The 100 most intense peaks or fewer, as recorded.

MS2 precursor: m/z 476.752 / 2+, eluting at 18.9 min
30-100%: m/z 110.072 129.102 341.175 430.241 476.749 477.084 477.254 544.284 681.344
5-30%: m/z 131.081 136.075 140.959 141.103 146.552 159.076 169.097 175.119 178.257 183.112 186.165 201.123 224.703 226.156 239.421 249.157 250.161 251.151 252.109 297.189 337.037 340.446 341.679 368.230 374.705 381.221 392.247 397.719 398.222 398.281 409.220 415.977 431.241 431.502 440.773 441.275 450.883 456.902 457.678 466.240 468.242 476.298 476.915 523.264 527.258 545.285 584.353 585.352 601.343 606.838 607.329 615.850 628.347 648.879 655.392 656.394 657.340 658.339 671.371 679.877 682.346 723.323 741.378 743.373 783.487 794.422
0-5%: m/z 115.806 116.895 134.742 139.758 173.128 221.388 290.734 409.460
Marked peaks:
110.072 → immonium H
131.081 → a2
159.076 → b2
175.119 → y1
251.151 → int(IH)
252.109 → int(HN)
341.175 → y6++
341.679 → y6++ iso1
397.719 → y7++
398.222 → y7++ iso1
409.220 → b4
430.241 → y4
431.241 → y4 iso1
468.242 → precursor-NH3++
476.749 → precursor++
477.254 → precursor++ iso1
523.264 → b5
527.258 → y5-NH3
544.284 → y5
545.285 → y5 iso1
681.344 → y6
682.346 → y6 iso1
794.422 → y7
Interpretation: SAIHNPTGR (99%)
Formula: C39H65N15O13
Bond coverage: 5 of 8
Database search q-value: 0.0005
Taxon: Homo sapiens
Precursor neutral mass: 951.489 Da
Order not shown by the fragments: S1-A2, P6-G8

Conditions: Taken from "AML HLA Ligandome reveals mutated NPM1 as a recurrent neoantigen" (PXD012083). The sample material stems from Homo sapiens. The study profiles HLA class I and class II (HLA-DR) ligandomes of primary acute myeloid leukemia tumor samples and two AML cell lines to look for endogenous neoantigens from recurrent shared mutations such as NPM1. Thirteen patient PBMC samples were each measured three times with complementary acquisition methods on an Orbitrap Elite, and the cell lines were measured on a Fusion Lumos. Experimental condition: clinical group: acute myeloid leukemia; extract: HLA-bound peptides (immunoprecipitation). The spectra come from peptides that were not subjected to protease digestion. Method used for fragmentation: HCD.